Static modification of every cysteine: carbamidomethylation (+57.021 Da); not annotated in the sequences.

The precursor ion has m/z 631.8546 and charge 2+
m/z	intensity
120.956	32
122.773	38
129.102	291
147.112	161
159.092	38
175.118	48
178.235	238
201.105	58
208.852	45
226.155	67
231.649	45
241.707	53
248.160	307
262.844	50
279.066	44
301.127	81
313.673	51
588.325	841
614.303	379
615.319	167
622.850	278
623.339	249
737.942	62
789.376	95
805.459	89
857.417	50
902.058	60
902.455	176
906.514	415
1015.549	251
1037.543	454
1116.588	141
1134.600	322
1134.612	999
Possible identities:
* KPMTTTELLTK: 0.99
Modified residues: none | Formula: C55H99N13O18S | Calculated monoisotopic mass: 1261.6952 Da | Backbone bonds with an ion: 8 of 10 | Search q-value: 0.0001 | Precursor neutral mass: 1261.695 Da
What each peak is:
y10: 1134.61
y9: 1037.54
y8: 906.51
y2: 248.16
y1-H2O: 129.10
precursor-H2O++: 622.85
b9: 1015.55
precursor-NH3++: 623.34
b8: 902.46
y1: 147.11
b10: 1116.59
b7: 789.38
y7: 805.46
b2: 226.16

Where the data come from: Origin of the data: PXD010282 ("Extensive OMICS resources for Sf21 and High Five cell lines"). Species in the dataset: Spodoptera frugiperda and Trichoplusia ni. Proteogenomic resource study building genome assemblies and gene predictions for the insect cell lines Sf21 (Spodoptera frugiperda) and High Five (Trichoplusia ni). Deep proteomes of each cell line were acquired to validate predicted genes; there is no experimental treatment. Sample conditions: strain: High Five; material: cells; extract: tryptic peptides, high pH reversed-phase prefractionated; method: MaxQuant Andromeda peak list, HCD FTMS. Proteolysis was carried out with trypsin. Multiply charged fragments may be listed at their singly charged m/z, since the data were charge-deconvoluted.